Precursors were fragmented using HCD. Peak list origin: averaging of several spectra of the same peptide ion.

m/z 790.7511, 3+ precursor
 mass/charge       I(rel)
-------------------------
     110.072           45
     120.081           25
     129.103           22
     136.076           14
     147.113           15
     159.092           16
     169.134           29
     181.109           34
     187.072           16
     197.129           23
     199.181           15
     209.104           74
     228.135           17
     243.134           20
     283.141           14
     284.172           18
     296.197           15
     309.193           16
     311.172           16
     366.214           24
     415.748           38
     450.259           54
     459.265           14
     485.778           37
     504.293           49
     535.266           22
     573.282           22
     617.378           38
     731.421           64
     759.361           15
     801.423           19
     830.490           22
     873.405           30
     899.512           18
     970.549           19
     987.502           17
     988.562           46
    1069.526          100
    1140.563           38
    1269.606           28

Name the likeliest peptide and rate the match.
HAPVVLNVSALEAPVNWSAMHK
Match confidence: very strong, 99%
Also possible: none

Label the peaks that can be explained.
110.072: imm(H); 129.103: y1-H2O; 147.113: y1; 159.092: imm(W); 169.134: internal PV-CO; 181.109: a2; 197.129: internal PV; 209.104: b2; 228.135: internal LN; 243.134: internal LE; 284.172: y2; 296.197: internal PVV; 309.193: b6++; 311.172: internal PVN; 366.214: b7++; 415.748: b8++; 450.259: b9-H2O++; 459.265: b9++; 485.778: b10-H2O++; 504.293: b5; 535.266: y9++; 573.282: y5; 617.378: b6; 731.421: b7; 759.361: y6; 830.490: b8; 873.405: y7; 970.549: b10-H2O; 988.562: b10; 1069.526: y9; 1140.563: y10; 1269.606: y11